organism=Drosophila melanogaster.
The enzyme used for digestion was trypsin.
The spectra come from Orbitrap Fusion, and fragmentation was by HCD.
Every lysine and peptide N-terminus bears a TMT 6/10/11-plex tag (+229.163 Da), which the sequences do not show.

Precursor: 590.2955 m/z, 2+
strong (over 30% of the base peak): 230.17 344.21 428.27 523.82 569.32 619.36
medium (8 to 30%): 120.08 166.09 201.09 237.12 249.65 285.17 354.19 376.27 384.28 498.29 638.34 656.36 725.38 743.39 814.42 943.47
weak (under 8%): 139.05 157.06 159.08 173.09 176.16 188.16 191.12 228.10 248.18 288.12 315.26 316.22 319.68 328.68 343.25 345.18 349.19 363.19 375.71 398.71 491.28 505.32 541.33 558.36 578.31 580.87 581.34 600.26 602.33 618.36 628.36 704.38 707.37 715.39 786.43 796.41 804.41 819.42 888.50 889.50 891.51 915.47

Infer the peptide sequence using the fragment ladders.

The neutral mass calculated from the precursor m/z 590.2955 and charge 2+ is 1178.576 Da.

We read the b series from the N-terminus, starting from a proton (1.007):
b1 344.21: +343.20 = N with the terminal +229.16
b3 498.29: +154.08 = possibly G + P
b4 569.32: +71.03 = A
b5 656.36: +87.04 = S
b6 743.39: +87.03 = S
b7 814.42: +71.03 = A
b8 943.47: +129.05 = E
From the end of the b ladder to the whole peptide (MH+, less water): 218.10 = possibly A + F

That gives N{154.08}ASSAE{218.10}; these steps do not settle the rest.

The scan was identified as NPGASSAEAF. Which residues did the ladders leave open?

- PG: calculated 154.074, observed 154.08
- AF: calculated 218.106, observed 218.10
Peptide mass: 1178.577 Da (calculated).

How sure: very strong
Peaks accounted for: 120.08 [imm(F)], 166.09 [y1], 230.17 [tag ion], 237.12 [y2], 288.12 [internal-SAE], 316.22 [a1], 344.21 [b1], 498.29 [b3], 541.33 [a4], 569.32 [b4], 628.36 [a5], 638.34 [b5-H2O], 656.36 [b5], 715.39 [a6], 725.38 [b6-H2O], 743.39 [b6], 786.43 [a7], 796.41 [b7-H2O], 814.42 [b7], 915.47 [a8], 943.47 [b8]